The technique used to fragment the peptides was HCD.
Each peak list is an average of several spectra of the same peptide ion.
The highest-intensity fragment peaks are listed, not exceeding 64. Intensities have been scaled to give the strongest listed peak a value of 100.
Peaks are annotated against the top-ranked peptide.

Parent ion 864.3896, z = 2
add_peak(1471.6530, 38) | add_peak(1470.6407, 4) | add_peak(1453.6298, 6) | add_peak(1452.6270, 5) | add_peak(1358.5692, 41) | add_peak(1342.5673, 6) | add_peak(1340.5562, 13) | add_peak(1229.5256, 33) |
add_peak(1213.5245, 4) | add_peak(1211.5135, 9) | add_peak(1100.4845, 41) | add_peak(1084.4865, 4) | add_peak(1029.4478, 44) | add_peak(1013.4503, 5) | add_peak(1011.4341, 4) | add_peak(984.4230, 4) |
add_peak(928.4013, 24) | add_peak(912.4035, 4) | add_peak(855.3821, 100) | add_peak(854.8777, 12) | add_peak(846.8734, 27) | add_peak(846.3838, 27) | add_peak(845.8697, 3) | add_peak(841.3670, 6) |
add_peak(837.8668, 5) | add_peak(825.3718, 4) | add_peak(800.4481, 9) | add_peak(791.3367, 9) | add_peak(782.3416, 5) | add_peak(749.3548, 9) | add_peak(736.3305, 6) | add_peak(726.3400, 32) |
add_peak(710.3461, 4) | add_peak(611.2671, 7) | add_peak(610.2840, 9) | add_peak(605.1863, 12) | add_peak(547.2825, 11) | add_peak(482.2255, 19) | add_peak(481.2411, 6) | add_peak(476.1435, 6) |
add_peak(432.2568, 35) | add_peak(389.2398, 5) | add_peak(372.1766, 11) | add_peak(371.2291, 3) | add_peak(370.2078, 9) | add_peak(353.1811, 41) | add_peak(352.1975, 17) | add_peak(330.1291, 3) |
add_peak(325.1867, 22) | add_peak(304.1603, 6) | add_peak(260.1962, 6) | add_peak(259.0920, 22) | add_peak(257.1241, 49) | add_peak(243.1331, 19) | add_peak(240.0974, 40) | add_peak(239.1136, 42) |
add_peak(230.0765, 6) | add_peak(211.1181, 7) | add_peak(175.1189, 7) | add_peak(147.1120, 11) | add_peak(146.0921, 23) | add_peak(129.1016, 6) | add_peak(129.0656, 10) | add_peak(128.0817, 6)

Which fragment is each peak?
y1 147.1120 | y3 432.2568 | y4 547.2825 | y5 726.3400 | y6 841.3670 | y7 928.4013 | y8 1029.4478 | y9 1100.4845 | y10 1229.5256 | y11 1358.5692 | y12 1471.6530 | y12(2+) 736.3305 | b2 257.1241 | b3 370.2078 | b12 1452.6270 | b13(2+) 791.3367 | y1-H2O 129.1016 | y8-H2O 1011.4341 | y10-H2O 1211.5135 | y11-H2O 1340.5562 | y12-H2O 1453.6298 | b2-H2O 239.1136 | b2-NH3 240.0974 | b3-H2O 352.1975 | b3-NH3 353.1811 | b4-H2O 481.2411 | b4-NH3 482.2255 | b5-H2O 610.2840 | b5-NH3 611.2671 | b9-H2O 984.4230 | parent-H2O(2+) 855.3821 | IE internal 243.1331 | EE internal 259.0920 | EEA internal 330.1291 | IEE internal 372.1766

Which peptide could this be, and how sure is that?
QQIEEATSDY[Oxidation]DREK (confidence 99%)

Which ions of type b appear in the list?
b2, b3, b12 and b13.

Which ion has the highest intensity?
Assignment for m/z 855.3821: parent-H2O(2+), i.e. the whole peptide after loss of water.